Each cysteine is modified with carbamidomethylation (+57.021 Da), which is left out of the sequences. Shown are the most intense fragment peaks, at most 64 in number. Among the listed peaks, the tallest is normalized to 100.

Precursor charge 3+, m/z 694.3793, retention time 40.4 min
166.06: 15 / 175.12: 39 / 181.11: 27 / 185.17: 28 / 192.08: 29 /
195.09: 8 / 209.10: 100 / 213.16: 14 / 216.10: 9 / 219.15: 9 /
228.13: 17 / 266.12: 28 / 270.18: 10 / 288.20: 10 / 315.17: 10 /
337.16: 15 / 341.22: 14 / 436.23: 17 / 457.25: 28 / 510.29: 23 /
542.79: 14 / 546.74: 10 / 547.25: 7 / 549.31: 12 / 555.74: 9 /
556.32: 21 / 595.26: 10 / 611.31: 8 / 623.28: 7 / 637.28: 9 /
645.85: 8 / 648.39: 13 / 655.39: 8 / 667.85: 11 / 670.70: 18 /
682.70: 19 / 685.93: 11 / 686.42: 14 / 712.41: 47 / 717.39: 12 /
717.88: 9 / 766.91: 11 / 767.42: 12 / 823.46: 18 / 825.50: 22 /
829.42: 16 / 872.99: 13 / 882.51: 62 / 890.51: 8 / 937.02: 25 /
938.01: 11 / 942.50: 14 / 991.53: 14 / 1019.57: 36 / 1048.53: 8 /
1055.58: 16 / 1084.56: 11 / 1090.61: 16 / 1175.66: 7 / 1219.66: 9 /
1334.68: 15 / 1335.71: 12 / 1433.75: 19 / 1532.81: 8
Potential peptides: {"AHGAVLVVDEAHGLGVVGPAGR": 0.99}
Cleavages seen: 18 of 21
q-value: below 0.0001
From protein: 8-amino-7-oxononanoate synthase (bioF, Q0RD48)
Location: 264-285
Observed mass: 2080.116 Da
Assigned peaks:
y1	175.12
a2	181.11
int. VL-CO	185.17
int. HG	195.09
b2	209.10
int. VL	213.16
int. GAV	228.13
b3	266.12
int. LGV	270.18
b4	337.16
int. GAVL	341.22
b5	436.23
y5	457.25
y11++	510.29
b6	549.31
y6	556.32
b7	648.39
y7	655.39
y14++	667.85
y21+++	670.70
y8	712.41
y15++	717.39
y16++	766.91
y17++	823.46
y9	825.50
y18++	872.99
y10	882.51
y20++	937.02
b10	991.53
y11	1019.57
y12	1090.61
y13	1219.66
y14	1334.68
y15	1433.75
y16	1532.81

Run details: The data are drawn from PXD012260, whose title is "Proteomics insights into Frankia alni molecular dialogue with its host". Sample organism: Frankia alni ACN14a. Recorded for this sample: strain: ACN14a. The enzyme used for digestion was trypsin. The mass spectrometer used for acquisition was Q Exactive.